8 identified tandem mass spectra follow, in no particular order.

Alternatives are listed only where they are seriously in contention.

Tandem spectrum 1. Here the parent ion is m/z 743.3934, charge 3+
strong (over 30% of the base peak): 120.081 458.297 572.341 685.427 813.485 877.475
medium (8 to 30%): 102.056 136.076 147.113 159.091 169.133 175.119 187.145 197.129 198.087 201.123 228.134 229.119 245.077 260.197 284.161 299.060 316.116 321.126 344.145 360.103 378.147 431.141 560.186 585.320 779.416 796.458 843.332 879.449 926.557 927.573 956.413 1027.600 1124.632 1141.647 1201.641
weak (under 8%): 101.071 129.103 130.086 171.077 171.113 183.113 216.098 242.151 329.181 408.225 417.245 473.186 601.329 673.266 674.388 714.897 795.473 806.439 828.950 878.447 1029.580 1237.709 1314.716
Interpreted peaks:
mz,ion
101.071,imm. Q
102.056,imm. E
129.103,y(1)-H2O
130.086,y(1)-NH3
147.113,y(1)
198.087,int. NT-H2O
201.123,a(2)
216.098,int. NT
228.134,int. LN
229.119,b(2)
242.151,int. LQ
245.077,int. DE
260.197,y(2)
316.116,int. DEA
329.181,int. LNT
344.145,b(3)
360.103,int. DDE
431.141,int. DDEA
458.297,y(4)
473.186,b(4)
572.341,y(5)
673.266,b(6)
685.427,y(6)
795.473,y(7)-H2O
796.458,y(7)-NH3
813.485,y(7)
843.332,b(8)-H2O
926.557,y(8)
956.413,b(9)-H2O
1027.600,y(9)
1124.632,y(10)-NH3
1141.647,y(10)
1237.709,y(11)-NH3
Possible identities:
  IDDEAETSILNTLQLNPTIK	0.99

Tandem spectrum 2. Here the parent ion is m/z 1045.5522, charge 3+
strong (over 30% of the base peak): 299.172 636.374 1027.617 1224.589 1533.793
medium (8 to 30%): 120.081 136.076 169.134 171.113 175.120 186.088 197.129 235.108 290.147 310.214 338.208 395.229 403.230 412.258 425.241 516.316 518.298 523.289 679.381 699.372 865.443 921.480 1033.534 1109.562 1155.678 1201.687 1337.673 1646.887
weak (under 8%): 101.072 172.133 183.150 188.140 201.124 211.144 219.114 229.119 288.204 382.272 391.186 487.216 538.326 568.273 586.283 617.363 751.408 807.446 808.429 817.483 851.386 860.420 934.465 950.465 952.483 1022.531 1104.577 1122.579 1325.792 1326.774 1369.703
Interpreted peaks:
mz,ion
101.072,imm. Q
120.081,imm. F
136.076,imm. Y
175.120,y(1)
219.114,b(2)
288.204,y(2)
290.147,b(3)
518.298,y(4)
617.363,y(5)
817.483,y(7)
950.465,b(9)
1027.617,y(9)
1155.678,y(10)
1325.792,y(12)
Possible identities:
  AFADAFEVVPYTLAENAGLQPISIVTELR	0.90

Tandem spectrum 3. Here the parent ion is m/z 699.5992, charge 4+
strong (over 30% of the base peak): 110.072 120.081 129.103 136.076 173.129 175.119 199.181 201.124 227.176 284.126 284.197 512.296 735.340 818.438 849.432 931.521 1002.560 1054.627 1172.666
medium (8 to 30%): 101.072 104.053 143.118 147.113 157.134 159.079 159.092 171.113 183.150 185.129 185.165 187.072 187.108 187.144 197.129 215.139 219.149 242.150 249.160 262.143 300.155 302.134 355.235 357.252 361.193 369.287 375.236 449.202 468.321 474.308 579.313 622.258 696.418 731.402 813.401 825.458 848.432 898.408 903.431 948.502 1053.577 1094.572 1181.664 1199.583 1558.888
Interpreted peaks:
mz,ion
101.072,imm. Q
110.072,imm. H
136.076,imm. Y
175.119,y(1)
375.236,y(3)
512.296,y(4)
622.258,b(6)
696.418,y(6)
735.340,b(7)
825.458,y(7)
898.408,b(8)
1053.577,y(9)
1181.664,y(10)
Possible identities:
  [-17.0265]-QNTASHIYINC[+57.0215]DTLKDLEAIHISR	0.90

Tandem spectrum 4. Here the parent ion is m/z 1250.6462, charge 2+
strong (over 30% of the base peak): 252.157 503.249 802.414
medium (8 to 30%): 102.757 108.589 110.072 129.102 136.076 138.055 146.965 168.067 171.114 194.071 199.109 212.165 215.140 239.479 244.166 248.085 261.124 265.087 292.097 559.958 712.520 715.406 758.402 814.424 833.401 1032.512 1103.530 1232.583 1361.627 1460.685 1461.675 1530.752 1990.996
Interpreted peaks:
mz,ion
129.102,y(1)-H2O
136.076,imm. Y
244.166,y(2)
503.249,int. PYLE
715.406,int. PYLELV
802.414,y(7)
1032.512,y(9)
1232.583,y(11)
1361.627,y(12)
1460.685,y(13)
Possible identities:
  LLPTPYLELVEEATEPC[+57.0215]LSTPK	0.90

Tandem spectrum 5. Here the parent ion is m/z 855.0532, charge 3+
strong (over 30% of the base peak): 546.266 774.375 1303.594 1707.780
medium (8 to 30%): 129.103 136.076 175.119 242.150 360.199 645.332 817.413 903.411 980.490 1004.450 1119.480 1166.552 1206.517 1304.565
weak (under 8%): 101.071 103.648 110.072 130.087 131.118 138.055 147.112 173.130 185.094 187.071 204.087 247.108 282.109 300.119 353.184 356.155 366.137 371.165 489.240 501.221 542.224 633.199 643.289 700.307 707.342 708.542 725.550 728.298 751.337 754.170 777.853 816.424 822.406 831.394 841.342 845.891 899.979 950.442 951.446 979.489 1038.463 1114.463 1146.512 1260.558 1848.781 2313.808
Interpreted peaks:
mz,ion
101.071,imm. Q
175.119,y(1)
185.094,int. PS
187.071,int. GE
242.150,b(2)
282.109,int. PSD-H2O
300.119,int. PSD
360.199,y(4)
489.240,y(5)
546.266,y(6)
643.289,y(13)-H2O 2+
645.332,y(7)
700.307,y(14)-H2O 2+
774.375,b(8)
831.394,b(9)
903.411,y(9)
1004.450,y(10)
1119.480,y(11)
1146.512,b(12)
1206.517,y(12)
1260.558,b(13)
1303.594,y(13)
Possible identities:
  LQGSEATSGSLDNPSDTEEVGEGGAR	0.99

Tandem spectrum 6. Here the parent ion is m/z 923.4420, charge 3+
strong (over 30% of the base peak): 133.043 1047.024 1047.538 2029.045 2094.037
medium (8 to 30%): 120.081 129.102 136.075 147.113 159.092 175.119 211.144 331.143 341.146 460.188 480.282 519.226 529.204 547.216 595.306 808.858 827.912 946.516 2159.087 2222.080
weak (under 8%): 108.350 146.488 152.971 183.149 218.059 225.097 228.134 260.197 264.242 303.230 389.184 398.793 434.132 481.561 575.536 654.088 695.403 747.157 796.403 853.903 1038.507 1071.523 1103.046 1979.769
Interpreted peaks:
mz,ion
129.102,y(1)-H2O
133.043,imm. C(cam)
136.075,imm. Y
147.113,y(1)
260.197,y(2)
331.143,int. C[+57.0215]GL
434.132,b(4)
480.282,y(4)
529.204,b(5)-H2O
547.216,b(5)
595.306,y(5)
827.912,y(16) 2+
1038.507,y(20)-NH3 2+
1047.024,y(20) 2+
1103.046,y(21)-NH3 2+
2029.045,y(20)-CH4SO
2222.080,y(21)
Possible identities:
  TDC[+57.0215]GLEPLVEGAKGEQM[+15.9949]TAGLDGYIK	0.90

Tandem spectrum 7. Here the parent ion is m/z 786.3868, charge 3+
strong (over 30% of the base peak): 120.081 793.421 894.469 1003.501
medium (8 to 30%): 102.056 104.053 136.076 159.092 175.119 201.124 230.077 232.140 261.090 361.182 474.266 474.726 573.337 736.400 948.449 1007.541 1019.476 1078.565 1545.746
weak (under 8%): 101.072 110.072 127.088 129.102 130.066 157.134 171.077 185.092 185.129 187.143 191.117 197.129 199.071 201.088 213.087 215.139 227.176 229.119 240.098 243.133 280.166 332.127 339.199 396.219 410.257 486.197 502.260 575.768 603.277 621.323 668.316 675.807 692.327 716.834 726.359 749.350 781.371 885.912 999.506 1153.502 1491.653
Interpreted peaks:
mz,ion
101.072,imm. Q
102.056,imm. E
104.053,imm. M
120.081,imm. F
136.076,imm. Y
157.134,int. AL-CO
175.119,y(1)
185.129,int. AL
187.143,int. LT-CO
191.117,a(2)
197.129,int. LT-H2O
201.088,int. EA
215.139,int. LT
232.140,y(2)
243.133,int. LE
261.090,int. ME
332.127,int. AME
361.182,y(3)
474.266,y(4)
573.337,y(5)
736.400,y(6)
749.350,b(7)
793.421,y(7)
894.469,y(8)
948.449,b(9)
1007.541,y(9)
1019.476,b(10)
Possible identities:
  FATTEQAQAAMEALTGYVLEGR	0.99

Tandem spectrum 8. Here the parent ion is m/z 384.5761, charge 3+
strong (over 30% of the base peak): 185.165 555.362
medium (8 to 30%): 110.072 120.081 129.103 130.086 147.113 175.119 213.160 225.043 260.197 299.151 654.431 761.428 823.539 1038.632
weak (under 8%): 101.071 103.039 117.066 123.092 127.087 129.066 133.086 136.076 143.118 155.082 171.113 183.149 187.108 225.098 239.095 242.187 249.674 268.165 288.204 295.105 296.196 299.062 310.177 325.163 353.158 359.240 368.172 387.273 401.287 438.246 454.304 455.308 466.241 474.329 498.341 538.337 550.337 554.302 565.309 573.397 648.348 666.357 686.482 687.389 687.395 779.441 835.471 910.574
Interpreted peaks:
mz,ion
110.072,imm. H
129.103,y(1)-H2O
130.086,y(1)-NH3
143.118,a(2)
147.113,y(1)
171.113,b(2)
242.187,y(2)-H2O
260.197,y(2)
353.158,int. GASH
438.246,a(5)
466.241,b(5)
474.329,y(4)
573.397,y(5)
686.482,y(6)
761.428,b(8)-H2O
779.441,b(8)
823.539,y(7)
910.574,y(8)
1038.632,y(10)
Possible identities:
  IGASHIVTILK	0.99

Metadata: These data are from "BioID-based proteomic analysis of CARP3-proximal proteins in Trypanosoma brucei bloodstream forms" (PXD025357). organism=Trypanosoma brucei. The digestion used trypsin. Mass spectrometer: Q Exactive. Processing: isotope clusters collapsed and converted to charge 1; other peaks left as measured.